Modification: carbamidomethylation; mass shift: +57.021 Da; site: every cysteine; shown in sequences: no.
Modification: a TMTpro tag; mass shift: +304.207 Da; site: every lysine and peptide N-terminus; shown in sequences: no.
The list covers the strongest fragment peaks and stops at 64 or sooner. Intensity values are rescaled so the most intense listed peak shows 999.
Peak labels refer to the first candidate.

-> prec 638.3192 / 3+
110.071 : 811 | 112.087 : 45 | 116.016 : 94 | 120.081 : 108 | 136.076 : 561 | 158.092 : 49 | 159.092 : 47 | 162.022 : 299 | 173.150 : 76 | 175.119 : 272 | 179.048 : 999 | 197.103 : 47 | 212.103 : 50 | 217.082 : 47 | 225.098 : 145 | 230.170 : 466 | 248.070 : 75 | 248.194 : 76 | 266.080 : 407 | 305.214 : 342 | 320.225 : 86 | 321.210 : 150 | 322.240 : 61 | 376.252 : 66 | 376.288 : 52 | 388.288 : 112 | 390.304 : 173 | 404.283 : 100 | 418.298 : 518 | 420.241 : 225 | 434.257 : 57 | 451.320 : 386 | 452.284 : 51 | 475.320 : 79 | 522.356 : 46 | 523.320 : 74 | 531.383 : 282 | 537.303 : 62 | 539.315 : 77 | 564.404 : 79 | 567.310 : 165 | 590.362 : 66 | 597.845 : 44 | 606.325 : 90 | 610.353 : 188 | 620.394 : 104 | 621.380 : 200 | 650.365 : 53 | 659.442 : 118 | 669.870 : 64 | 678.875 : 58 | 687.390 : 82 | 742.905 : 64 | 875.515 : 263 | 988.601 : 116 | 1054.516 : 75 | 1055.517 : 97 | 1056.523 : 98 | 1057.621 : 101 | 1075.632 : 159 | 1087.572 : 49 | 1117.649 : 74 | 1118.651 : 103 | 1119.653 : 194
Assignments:
y1+: 179.048
immonium H: 110.071
immonium Y: 136.076
b1+: 418.298
y2+: 266.080
whole tag: 305.214
b2+: 531.383
b5+: 875.515
a1+: 390.304
b7+: 1075.632
int. SH: 225.098
b3+: 659.442
b6+: 988.601
b7-H2O+: 1057.621
y2-H2O+: 248.070
b11++: 742.905
b10-H2O++: 669.870
b10++: 678.875
b9++: 650.365
int. TD: 217.082
int. SH-CO: 197.103
b8-H2O++: 597.845
Assignment: ILQTDLSHSGQYSC
Conf.: firm
Other contenders: none
PTMs: only the fixed ones
Elemental formula: C75[13C]7H130N20[15N]2O28S
Calculated mass: 1911.9321 Da
Intensity explained: 52%
Bond coverage: 11 of 13
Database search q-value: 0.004
Taxon: Homo sapiens
Cleavage: one end was not made by the enzyme
Order not shown by the fragments: T4-D5, H8-S9

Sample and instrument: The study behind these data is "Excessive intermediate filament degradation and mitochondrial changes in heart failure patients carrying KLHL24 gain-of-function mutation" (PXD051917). The biological source of the sample is Homo sapiens. The protease here was trypsin. MS/MS on Orbitrap Exploris 480, fragmentation by HCD.